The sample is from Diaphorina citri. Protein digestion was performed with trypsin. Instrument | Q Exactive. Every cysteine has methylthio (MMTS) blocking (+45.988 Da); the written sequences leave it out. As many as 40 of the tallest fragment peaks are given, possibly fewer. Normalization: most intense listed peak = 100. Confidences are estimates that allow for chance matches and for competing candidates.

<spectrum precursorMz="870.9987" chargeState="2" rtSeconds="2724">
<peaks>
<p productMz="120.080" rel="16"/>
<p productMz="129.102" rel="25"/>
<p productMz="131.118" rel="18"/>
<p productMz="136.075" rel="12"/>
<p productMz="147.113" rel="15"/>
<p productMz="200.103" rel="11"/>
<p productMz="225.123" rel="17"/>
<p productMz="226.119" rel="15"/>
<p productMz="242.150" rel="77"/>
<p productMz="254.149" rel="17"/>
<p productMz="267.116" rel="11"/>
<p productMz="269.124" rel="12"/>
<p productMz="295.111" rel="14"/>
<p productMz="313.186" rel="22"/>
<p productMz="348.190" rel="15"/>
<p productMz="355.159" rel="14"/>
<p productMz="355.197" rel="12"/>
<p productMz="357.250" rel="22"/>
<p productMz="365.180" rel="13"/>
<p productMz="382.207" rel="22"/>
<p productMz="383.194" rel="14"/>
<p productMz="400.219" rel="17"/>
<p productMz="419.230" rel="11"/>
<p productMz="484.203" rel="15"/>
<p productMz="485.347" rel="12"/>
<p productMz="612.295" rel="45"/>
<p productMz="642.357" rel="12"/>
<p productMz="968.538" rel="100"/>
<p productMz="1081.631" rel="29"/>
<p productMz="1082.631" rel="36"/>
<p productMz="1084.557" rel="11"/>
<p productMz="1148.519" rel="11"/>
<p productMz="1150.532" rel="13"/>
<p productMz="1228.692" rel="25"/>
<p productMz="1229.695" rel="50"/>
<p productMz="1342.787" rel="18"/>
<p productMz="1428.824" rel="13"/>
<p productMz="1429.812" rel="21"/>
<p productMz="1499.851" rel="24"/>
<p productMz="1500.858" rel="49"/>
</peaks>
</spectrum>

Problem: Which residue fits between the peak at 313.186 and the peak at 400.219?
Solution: Spacing 87.033 -> serine (S), residue mass 87.032.

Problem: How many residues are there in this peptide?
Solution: 15 residues long.

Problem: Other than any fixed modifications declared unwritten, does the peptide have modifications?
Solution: No modifications to list.

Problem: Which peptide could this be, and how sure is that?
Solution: IQASLFLPQEEKPLK
How sure: high

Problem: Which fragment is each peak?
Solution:
m/z 968.538: y8
m/z 242.150: b2
m/z 612.295: int(PQEEK)
m/z 1082.631: y9 M+1
m/z 1081.631: y9
m/z 129.102: y1-H2O
m/z 1228.692: y10
m/z 1499.851: y13
m/z 382.207: b4-H2O
m/z 313.186: b3
m/z 357.250: y3
m/z 400.219: b4
m/z 225.123: b2-NH3
m/z 120.080: immonium F
m/z 226.119: int(PQ)
m/z 147.113: y1
m/z 484.203: int(PQEE)
m/z 348.190: int(SLF)
m/z 355.159: int(PQE)
m/z 383.194: b4-NH3
m/z 1428.824: y12
m/z 485.347: y4
m/z 642.357: b6-H2O
m/z 355.197: int(EKP)
m/z 200.103: int(QA)
m/z 419.230: int(ASLF)

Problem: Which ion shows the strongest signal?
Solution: It is y8 at m/z 968.538: the last 8 residues (PQEEKPLK), charge 1+.

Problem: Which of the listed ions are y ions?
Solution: y1, y3, y4, y8, y9, y10, y12 and y13.

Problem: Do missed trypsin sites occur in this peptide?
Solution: It has none.

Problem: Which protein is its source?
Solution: LOW QUALITY PROTEIN: apolipophorins-like (LOC103505251, A0A3Q0IJI9), residues 1033 to 1047.